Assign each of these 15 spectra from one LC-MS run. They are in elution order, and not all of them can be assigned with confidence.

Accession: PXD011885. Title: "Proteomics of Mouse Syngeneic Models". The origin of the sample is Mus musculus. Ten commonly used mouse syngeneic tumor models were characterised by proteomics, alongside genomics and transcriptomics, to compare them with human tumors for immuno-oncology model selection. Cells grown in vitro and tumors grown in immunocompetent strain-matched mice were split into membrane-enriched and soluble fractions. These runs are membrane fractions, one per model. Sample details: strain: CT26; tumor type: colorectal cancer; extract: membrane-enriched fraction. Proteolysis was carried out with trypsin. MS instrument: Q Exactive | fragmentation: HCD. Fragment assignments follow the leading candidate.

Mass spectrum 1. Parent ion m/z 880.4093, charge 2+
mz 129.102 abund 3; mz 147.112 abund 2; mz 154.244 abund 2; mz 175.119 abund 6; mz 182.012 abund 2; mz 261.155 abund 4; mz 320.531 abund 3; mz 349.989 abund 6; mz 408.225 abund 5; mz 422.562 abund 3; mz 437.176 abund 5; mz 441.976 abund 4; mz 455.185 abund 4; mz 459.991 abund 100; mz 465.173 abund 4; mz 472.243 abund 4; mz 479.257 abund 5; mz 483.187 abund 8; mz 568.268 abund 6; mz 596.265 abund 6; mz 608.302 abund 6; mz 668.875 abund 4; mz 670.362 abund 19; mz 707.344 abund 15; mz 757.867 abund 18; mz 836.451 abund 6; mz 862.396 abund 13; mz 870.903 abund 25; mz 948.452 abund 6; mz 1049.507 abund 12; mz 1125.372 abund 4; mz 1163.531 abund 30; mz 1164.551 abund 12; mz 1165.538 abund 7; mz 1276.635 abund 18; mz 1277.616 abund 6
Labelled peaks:
175.119	y1
670.362	y6
948.452	y8
1049.507	y9
1163.531	y10
1276.635	y11
707.344	y12++
757.867	y13++
483.187	b4
596.265	b5
465.173	b4-H2O
455.185	a4
568.268	a5
870.903	precursor-H2O++
Assignment: EDTHLNTYDGSHTLR as its M+1 isotope (confidence 99%)

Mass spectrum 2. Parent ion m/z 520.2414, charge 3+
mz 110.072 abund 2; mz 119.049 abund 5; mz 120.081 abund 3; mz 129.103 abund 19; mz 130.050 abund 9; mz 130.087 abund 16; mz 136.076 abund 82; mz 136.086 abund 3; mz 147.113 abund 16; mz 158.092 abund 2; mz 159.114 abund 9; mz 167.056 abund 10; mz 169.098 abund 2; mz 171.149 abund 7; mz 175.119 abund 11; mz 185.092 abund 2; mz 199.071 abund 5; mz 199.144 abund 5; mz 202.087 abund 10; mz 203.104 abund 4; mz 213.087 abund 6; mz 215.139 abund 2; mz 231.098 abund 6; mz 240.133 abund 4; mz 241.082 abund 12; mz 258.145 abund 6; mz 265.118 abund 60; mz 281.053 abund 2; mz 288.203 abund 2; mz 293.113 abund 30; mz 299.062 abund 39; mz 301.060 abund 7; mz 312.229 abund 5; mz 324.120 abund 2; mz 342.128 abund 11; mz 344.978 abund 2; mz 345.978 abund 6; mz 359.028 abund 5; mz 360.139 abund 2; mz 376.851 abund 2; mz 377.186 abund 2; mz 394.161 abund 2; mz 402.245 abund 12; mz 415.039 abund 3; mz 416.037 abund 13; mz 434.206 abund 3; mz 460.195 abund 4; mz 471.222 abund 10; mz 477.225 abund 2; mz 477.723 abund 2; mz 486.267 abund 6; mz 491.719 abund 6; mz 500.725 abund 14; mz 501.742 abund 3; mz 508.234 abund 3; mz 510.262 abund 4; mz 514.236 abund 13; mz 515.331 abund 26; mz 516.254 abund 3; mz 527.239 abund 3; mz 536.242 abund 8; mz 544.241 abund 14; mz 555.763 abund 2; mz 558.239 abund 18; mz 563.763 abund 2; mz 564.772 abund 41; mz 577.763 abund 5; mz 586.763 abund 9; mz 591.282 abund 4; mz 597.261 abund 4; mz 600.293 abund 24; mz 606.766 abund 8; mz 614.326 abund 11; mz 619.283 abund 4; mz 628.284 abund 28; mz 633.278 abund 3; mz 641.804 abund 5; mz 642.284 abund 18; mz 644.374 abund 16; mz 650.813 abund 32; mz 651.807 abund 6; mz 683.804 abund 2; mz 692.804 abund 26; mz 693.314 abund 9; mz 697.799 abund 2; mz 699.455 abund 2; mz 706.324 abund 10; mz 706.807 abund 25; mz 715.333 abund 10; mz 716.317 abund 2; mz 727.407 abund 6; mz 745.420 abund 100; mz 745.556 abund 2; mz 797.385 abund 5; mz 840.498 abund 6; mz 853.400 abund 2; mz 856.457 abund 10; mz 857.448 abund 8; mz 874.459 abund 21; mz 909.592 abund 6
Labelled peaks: no ion series assigned
Assignment: no peptide assigned

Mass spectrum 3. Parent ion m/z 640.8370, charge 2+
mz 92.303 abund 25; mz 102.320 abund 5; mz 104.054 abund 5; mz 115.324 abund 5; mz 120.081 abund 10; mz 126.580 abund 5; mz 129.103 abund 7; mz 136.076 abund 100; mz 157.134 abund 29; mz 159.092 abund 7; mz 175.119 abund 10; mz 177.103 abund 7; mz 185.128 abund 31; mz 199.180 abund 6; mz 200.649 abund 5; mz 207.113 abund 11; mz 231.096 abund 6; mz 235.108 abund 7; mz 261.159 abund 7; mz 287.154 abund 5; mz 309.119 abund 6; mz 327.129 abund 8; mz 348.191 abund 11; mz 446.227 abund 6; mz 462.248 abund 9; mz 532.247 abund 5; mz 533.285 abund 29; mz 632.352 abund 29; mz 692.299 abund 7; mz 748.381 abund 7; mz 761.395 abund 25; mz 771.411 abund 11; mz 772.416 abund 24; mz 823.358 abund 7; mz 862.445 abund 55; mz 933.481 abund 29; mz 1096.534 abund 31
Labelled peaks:
175.119	y1
462.248	y3
533.285	y4
632.352	y5
761.395	y6
862.445	y7
933.481	y8
1096.534	y9
185.128	b2
348.191	b3
748.381	b7
157.134	a2
207.113	int AY-CO
231.096	int TE
235.108	int AY
136.076	imm Y
159.092	imm W
Assignment: LAYATEVAWTR (confidence 99%)

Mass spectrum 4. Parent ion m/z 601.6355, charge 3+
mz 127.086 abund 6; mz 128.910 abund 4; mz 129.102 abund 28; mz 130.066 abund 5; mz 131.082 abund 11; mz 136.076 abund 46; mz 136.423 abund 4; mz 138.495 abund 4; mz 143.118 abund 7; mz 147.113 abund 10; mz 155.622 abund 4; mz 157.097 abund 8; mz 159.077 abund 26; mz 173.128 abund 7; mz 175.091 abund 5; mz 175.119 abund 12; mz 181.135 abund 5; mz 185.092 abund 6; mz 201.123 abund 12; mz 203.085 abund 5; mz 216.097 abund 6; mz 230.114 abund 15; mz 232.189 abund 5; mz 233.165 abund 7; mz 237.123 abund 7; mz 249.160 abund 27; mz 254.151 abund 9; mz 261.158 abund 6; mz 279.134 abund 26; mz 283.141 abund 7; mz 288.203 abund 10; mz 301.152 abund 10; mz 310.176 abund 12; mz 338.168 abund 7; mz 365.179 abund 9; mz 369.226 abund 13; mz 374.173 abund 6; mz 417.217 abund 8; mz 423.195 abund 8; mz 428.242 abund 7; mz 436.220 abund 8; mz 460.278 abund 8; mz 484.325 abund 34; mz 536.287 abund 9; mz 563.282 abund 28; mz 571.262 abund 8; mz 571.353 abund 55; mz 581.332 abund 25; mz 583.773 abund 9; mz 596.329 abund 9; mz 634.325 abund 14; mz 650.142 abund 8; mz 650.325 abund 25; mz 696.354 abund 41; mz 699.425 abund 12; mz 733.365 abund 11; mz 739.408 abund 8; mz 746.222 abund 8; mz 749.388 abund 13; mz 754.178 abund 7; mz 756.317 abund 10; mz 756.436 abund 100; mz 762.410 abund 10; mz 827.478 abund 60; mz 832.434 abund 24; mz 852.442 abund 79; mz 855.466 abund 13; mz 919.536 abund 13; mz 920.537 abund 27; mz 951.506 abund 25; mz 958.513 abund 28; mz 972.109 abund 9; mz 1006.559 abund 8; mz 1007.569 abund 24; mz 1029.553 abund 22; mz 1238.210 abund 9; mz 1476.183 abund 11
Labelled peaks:
175.119	y1
288.203	y2
484.325	y4
571.353	y5
756.436	y7
827.478	y8
958.513	y9
1029.553	y10
159.077	b2
230.114	b3
301.152	b4
739.408	y7-NH3
283.141	b4-H2O
131.082	a2
Assignment: SAAAVDAGMAMAGQSPVLR (confidence 99%)

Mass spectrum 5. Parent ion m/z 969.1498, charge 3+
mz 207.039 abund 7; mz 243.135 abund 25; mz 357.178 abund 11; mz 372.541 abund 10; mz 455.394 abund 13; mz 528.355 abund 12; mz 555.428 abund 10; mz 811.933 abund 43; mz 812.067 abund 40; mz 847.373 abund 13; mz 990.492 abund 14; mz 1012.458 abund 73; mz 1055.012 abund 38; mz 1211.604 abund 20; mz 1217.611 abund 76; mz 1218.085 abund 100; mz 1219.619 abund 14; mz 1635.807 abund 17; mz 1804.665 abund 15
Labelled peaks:
1211.604	y11
990.492	y18++
1055.012	y19++
243.135	b2
357.178	int LEN
Assignment: IEVGAPDLENTEPIDVAKPC[+57.0215]SPMPAPR as its M+2 isotope (confidence 90%)

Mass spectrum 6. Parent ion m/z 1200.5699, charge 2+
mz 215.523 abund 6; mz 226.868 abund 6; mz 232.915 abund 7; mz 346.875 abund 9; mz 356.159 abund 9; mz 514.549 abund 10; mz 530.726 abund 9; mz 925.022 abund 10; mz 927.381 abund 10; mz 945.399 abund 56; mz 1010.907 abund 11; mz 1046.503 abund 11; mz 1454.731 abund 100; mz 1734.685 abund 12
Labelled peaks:
945.399	y8
1454.731	b13
927.381	y8-H2O
Assignment: RSRHLAAAAVEEYSC[+57.0215]EFGSMK as its M+1 isotope (confidence 25%); anything else (confidence 75%)

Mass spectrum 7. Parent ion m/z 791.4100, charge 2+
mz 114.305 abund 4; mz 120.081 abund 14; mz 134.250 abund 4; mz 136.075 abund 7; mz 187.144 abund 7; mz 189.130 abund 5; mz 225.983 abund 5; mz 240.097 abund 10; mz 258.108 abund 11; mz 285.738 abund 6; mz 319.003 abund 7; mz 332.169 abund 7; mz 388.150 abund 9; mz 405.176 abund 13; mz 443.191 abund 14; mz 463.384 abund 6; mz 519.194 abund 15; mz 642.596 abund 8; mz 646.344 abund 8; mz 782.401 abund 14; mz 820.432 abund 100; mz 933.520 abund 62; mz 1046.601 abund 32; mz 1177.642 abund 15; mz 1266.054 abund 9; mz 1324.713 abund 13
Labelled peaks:
820.432	y8
933.520	y9
1046.601	y10
1177.642	y11
1324.713	y12
258.108	b2
405.176	b3
240.097	b2-H2O
388.150	b3-NH3
519.194	b4-NH3
782.401	precursor-H2O++
120.081	imm F
Assignment: QEFMILPVGASSFR (confidence 90%)

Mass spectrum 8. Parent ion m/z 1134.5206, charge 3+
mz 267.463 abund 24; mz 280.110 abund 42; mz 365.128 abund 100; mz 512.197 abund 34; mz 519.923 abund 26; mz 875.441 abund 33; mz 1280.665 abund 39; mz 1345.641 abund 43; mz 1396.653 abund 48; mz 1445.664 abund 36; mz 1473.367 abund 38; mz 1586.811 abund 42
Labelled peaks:
875.441	y8
1345.641	y26++
1445.664	y28++
365.128	b3
512.197	b4
280.110	a2
Assignment: C[+57.0215]FGFVTYSN[+0.9840]VEEADAAMAASPHAVDGNTVELK (confidence 15%); C[+57.0215]FGFVTYSNVEEADAAMAASPHAVDGNTVELK as its M+1 isotope (confidence 15%); C[+57.0215]FGFVTYSNVEEADAAMAASPHAVDGN[+0.9840]TVELK (confidence 5%); anything else (confidence 65%)

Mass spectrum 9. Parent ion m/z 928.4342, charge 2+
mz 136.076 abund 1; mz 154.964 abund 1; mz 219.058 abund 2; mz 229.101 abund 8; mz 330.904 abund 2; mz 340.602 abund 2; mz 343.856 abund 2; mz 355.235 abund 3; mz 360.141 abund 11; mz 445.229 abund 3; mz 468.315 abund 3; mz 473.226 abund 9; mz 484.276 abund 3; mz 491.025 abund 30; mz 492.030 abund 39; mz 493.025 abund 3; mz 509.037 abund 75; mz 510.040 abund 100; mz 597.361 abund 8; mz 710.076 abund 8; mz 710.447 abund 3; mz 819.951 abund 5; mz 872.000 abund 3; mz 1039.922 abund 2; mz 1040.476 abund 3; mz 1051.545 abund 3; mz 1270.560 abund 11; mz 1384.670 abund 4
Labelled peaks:
1040.476	y9
1270.560	y11
229.101	b2
360.141	b3
473.226	b4
445.229	a4
136.076	imm Y
Assignment: PMMIITEYMENGALDK (confidence 85%); anything else (confidence 15%)

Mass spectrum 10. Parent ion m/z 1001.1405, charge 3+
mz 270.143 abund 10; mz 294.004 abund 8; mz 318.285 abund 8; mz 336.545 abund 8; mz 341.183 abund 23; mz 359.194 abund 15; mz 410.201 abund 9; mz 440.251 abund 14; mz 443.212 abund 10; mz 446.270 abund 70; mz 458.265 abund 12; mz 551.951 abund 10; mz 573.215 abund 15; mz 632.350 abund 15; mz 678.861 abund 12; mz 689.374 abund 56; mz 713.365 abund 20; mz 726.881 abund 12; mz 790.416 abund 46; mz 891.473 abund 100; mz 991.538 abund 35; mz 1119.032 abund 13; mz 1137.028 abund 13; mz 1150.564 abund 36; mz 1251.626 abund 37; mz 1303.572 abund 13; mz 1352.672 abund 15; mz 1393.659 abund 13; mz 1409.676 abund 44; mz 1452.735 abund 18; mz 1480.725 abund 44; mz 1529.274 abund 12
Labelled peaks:
446.270	y4
632.350	y5
689.374	y6
790.416	y7
891.473	y8
1150.564	y10
1251.626	y11
1352.672	y12
1409.676	y13
1480.725	y14
359.194	b4
458.265	b5
1303.572	b13
270.143	b3-H2O
341.183	b4-H2O
440.251	b5-H2O
713.365	b7-H2O
573.215	int PSASDD
Assignment: TVSAVC[+57.0215]LPSASDDFAAGTTC[+57.0215]VTTGWGLTR (confidence 90%)

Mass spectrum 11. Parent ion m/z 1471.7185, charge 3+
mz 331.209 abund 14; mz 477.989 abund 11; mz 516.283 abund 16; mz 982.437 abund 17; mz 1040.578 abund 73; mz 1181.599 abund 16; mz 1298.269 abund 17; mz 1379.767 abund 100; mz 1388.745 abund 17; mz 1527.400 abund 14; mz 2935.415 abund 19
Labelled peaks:
331.209	y3
516.283	y5
1040.578	y10
1379.767	y13
982.437	b17-NH3++
Assignment: SYVFYLHQQEQETQGAAAPANPEMDNLPLEPNSILGQVGR as its M+1 isotope (confidence 35%); SYVFYLHQQEQETQGAAAPAN[+0.9840]PEMDNLPLEPNSILGQVGR (confidence 10%); SYVFYLHQQEQETQGAAAPANPEMDN[+0.9840]LPLEPNSILGQVGR (confidence 10%); anything else (confidence 45%)
The 1 Da shift has two readings: isotope or deamidation.

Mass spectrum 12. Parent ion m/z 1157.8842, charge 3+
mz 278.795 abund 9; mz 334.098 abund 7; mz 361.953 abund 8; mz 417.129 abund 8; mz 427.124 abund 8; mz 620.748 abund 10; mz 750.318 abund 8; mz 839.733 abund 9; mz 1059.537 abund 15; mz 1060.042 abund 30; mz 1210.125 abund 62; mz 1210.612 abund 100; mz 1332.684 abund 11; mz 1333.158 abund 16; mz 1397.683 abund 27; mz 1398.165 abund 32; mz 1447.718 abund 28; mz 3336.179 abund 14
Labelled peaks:
1059.537	y20++
1210.125	y23++
1060.042	y20++ iso1
Assignment: GGADMFVENMPGFPDNIRPSSSGGYWVAAATIR as its M+1 isotope (confidence 25%); GGADMFVEN[+0.9840]MPGFPDNIRPSSSGGYWVAAATIR (confidence 20%); GGADMFVENMPGFPDN[+0.9840]IRPSSSGGYWVAAATIR (confidence 10%); anything else (confidence 45%)

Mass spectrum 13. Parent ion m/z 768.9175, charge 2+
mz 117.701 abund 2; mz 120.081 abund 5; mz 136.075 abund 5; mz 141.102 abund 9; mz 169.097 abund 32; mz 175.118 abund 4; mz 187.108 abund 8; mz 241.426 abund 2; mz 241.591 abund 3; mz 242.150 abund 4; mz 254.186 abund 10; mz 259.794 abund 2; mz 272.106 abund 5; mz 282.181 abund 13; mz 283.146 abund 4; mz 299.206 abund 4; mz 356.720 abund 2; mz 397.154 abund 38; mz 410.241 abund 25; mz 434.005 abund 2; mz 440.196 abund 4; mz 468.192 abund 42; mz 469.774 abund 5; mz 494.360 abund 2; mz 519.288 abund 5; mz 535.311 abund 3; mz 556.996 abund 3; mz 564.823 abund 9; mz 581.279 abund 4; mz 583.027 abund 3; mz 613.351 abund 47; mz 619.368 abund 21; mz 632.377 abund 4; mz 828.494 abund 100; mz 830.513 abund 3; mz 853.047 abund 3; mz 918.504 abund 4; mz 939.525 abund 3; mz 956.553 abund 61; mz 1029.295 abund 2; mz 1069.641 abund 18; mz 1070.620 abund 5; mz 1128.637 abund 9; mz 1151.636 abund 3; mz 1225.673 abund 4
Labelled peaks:
175.118	y1
519.288	y5
632.377	y6
828.494	y8
956.553	y9
1069.641	y10
619.368	y12++
397.154	b4
468.192	b5
581.279	b6
939.525	y9-NH3
469.774	y9-H2O++
272.106	a3
440.196	a5
141.102	int PA-CO
169.097	int PA
242.150	int IQ
282.181	int PAI
410.241	int PAIQ
Assignment: C[+39.9949]GVPAIQPVLSGLSR (confidence 70%); anything else (confidence 30%)

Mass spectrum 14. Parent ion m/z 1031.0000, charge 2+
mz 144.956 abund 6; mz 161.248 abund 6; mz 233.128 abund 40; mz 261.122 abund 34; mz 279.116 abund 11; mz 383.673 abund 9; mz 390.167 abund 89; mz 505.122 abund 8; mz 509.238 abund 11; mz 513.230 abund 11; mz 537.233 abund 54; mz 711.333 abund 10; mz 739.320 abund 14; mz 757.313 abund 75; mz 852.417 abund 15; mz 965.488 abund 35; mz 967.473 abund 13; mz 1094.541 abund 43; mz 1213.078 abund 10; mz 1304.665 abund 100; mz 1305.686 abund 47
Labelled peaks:
757.313	y6
967.473	y8
513.230	b5
739.320	b7
852.417	b8
965.488	b9
1094.541	b10
1304.665	b12
711.333	a7
233.128	int PY-CO
261.122	int PY
279.116	int FM
390.167	int PYE
537.233	int PYEF
Assignment: TN[-17.0265]GKEPELLEPIPYEFMA (confidence 35%); anything else (confidence 65%)

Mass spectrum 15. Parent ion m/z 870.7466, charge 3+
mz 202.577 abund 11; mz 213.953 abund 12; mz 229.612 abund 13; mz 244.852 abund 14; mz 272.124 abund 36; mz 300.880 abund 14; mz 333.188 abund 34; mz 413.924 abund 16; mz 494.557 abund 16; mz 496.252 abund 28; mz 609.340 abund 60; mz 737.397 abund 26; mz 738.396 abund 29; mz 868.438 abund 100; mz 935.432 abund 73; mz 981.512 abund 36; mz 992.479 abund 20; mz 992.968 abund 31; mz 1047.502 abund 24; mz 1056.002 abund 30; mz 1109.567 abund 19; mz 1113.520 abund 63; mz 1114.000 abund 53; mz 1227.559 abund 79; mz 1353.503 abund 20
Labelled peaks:
333.188	y3
496.252	y4
609.340	y5
737.397	y6
868.438	y7
981.512	y8
1109.567	y9
935.432	y15++
1056.002	y17++
1113.520	y18++
1227.559	y20++
272.124	b3
1047.502	y17-NH3++
Assignment: GVDLDQLLDMSYEQLMQLYSAR + a sodium ion in place of a proton (+21.982 Da) (site open) (confidence 90%)